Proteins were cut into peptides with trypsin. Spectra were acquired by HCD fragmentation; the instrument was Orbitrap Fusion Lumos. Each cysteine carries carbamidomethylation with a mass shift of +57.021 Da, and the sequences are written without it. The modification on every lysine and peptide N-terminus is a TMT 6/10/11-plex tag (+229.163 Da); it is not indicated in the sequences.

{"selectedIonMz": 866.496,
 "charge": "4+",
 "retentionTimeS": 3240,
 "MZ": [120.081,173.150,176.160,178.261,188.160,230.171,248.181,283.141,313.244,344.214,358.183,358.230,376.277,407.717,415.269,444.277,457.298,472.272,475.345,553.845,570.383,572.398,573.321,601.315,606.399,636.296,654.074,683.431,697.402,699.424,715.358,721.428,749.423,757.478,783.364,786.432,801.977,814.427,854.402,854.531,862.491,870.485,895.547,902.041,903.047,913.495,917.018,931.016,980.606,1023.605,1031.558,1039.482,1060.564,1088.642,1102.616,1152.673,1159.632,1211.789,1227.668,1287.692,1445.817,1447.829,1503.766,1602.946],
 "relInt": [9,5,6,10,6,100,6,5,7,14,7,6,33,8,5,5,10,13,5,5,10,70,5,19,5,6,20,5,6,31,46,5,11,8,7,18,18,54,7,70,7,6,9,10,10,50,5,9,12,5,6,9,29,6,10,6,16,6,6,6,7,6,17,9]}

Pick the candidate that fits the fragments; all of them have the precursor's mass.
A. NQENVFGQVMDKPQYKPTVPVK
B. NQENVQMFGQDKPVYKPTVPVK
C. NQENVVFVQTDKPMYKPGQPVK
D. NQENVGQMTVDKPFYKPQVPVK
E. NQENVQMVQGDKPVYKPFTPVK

Answer: C, NQENVVFVQTDKPMYKPGQPVK.

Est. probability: 99%
Peak identities: immonium F at 120.081, tag ion at 230.171, PGQ internal at 283.141, b1 at 344.214, y1 at 376.277, a2 at 444.277, b2 at 472.272, y2 at 475.345, y3 at 572.398, a3 at 573.321, b3 at 601.315, y7^2 at 606.399, y11^3 at 654.074, y4-17 at 683.431, b4 at 715.358, KPMY internal at 749.423, y5 at 757.478, a5 at 786.432, y10^2 at 801.977, b5 at 814.427, y6 at 854.531, b16^3 at 870.485, b6 at 913.495, b12^2 at 931.016, y11^2 at 980.606, b7 at 1060.564, y13^2 at 1088.642, y14^2 at 1152.673, b8 at 1159.632, y7 at 1211.789, b9 at 1287.692, b11 at 1503.766, y10 at 1602.946